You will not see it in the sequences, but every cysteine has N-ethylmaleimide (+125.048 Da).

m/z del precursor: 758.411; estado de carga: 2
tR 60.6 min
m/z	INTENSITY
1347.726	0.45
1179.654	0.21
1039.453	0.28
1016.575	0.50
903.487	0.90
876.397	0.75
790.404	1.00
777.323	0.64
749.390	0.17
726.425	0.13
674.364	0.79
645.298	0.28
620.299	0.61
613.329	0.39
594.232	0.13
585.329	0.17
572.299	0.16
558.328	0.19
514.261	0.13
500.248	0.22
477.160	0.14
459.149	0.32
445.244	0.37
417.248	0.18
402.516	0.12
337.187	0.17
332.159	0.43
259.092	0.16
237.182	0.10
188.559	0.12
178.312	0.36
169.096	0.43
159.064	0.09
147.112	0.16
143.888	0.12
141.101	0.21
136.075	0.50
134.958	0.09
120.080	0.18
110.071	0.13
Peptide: PAPAYIIGIGGGSASGK, 0.90
Share of listed intensity explained: 60%; Cleavages seen: 7 of 16; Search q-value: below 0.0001
Fragment matches: 147.112 (y1); 620.299 (y8); 790.404 (y10); 903.487 (y11); 1016.575 (y12); 1347.726 (y15); 674.364 (y15^2+); 169.096 (b2); 337.187 (b4); 500.248 (b5); 613.329 (b6); 726.425 (b7); 141.101 (a2); 332.159 (internal-PAY); 445.244 (internal-PAYI); 558.328 (internal-PAYII); 136.075 (imm(Y))

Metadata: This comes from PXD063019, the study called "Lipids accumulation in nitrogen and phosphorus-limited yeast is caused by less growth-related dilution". Species in the dataset: Yarrowia lipolytica and Rhodotorula toruloides. Peptides were produced with trypsin as the protease. Fragmentation = HCD.